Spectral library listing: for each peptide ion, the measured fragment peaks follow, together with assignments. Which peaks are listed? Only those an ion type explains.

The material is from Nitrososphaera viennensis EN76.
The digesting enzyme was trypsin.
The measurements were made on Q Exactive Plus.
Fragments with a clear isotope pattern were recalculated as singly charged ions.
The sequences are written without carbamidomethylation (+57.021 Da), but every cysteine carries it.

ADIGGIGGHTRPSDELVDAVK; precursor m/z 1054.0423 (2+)
147.113	4	y1
246.181	4	y2
317.218	11	y3
432.246	7	y4
773.437	2	y7
838.427	3	b17++
1035.534	4	b11
1334.652	4	b14
1463.681	5	b15
1576.770	5	b16
1675.846	2	b17
1790.864	18	b18
1807.923	1	y18
1861.900	20	b19
1921.014	13	y19
1932.971	1	a20
1960.966	6	b20
2107.085	100	parent
Confidence: 99%